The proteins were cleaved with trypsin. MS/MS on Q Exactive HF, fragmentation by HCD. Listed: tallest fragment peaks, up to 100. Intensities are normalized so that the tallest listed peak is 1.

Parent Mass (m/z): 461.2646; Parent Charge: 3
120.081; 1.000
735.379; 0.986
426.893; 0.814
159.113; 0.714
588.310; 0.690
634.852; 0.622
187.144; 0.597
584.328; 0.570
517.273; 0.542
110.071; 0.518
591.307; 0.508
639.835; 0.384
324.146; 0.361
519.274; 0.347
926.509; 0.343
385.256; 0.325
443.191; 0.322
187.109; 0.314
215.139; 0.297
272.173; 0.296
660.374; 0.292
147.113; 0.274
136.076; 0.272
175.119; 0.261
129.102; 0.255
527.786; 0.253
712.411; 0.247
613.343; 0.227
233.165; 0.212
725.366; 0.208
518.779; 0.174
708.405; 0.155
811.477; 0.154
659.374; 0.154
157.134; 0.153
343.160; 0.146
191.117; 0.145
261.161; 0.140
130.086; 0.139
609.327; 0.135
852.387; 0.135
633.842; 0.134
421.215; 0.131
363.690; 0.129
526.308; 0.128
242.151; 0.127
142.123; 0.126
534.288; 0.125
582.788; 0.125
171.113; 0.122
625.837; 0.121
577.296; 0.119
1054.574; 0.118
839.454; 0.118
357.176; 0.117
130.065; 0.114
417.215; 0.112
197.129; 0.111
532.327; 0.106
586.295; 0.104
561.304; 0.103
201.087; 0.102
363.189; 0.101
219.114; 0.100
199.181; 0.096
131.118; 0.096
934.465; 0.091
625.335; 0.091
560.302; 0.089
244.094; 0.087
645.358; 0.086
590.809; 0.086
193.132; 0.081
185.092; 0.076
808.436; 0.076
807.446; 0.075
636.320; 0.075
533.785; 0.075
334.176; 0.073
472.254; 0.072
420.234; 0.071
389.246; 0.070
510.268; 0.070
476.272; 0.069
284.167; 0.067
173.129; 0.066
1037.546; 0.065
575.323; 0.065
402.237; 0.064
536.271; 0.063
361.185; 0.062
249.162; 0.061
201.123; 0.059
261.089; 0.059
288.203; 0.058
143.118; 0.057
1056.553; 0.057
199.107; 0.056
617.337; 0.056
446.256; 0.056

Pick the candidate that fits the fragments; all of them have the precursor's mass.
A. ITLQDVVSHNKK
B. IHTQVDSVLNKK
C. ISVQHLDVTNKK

A

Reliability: 99%
Matched peaks:
- y1, 147.113
- y3, 389.246
- y4, 526.308
- y5, 613.343
- y6, 712.411
- y7, 811.477
- y8, 926.509
- y9, 1054.574
- y9^2, 527.786
- y10^2, 584.328
- y11^2, 634.852
- b2, 215.139
- y1-18, 129.102
- y1-17, 130.086
- y9-17, 1037.546
- y9-18^2, 518.779
- y9-17^2, 519.274
- y10-18^2, 575.323
- b2-18, 197.129
- b8-17, 839.454
- a2, 187.144
- internal-QDV, 343.160
- internal-LQD, 357.176
- imm(H), 110.071
Likely also present: ALQHGESEFPLR (3+, m/z 461.91): y1 175.119, y2 288.203, y3 385.256, y4 532.327, b8 852.387, y8 934.465